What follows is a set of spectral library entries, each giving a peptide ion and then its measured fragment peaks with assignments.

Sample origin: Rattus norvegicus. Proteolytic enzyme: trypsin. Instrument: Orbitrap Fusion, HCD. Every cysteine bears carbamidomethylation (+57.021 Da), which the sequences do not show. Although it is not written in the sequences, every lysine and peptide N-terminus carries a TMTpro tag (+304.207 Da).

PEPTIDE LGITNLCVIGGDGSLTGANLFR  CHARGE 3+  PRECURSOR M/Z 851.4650
120.0809(30) = immonium F
136.0758(11)
141.1023(8)
158.0927(6) = y1-NH3
159.0916(9)
169.0973(34)
171.1130(7)
173.5003(77)
175.1191(39) = y1
183.1494(11)
185.1649(11)
189.0872(17)
198.0871(7)
201.1236(6)
213.0874(7)
215.1393(11)
216.0984(6)
230.1704(22)
232.1115(12)
233.1803(10)
240.1341(6)
243.1091(5) = internal-GAN
248.1942(6)
260.1064(9)
268.1657(46)
274.1221(6)
280.1043(6)
284.1609(10) = internal-SLT-H2O
297.1560(13)
302.1713(45) = internal-SLT
305.1611(8) = y2-NH3
305.2147(36) = tag ion
322.1873(13) = y2
323.2252(12)
336.2246(26)
345.2299(13)
348.2567(47)
366.2673(9)
381.1773(15)
381.2497(6)
390.3045(6) = a1
392.2470(8)
393.2463(22)
398.2038(6)
401.2399(13)
404.2826(7)
418.2986(33) = b1
435.2713(10) = y3
437.2030(15)
444.7961(6)
450.3164(6)
450.7440(7)
451.3201(50)
458.7933(30)
475.3203(38) = b2
479.2536(23)
482.2971(16)
484.7917(8)
493.3039(17)
507.2735(24)
522.2927(11)
532.2882(6) = y4-NH3
548.3729(9)
549.3143(10) = y4
550.2868(13)
560.4082(11) = a3
569.3293(32)
588.4042(96) = b3
606.3422(22)
624.3303(8)
635.4412(6)
671.4421(12) = b4-H2O
677.3730(33) = y6
689.4525(31) = b4
723.3992(13)
753.4105(36)
775.5007(6) = a5
778.4207(34) = y7
785.4830(7) = b5-H2O
803.4949(75) = b5
836.4830(15)
888.5827(7) = a6
891.5040(16) = y8
900.4783(22)
916.5782(32) = b6
957.5001(100)
978.5367(11) = y9
985.6010(35)
1017.5989(5)
1035.5576(37) = y10
1042.5874(10)
1070.5834(60)
1076.6085(21) = b7
1150.5896(11) = y11
1175.6804(8) = b8
1207.6061(22) = y12
1246.6208(6) = y13-H2O
1264.6276(52) = y13
1377.7133(25) = y14
1545.8065(6)
Match confidence: almost certain, 99%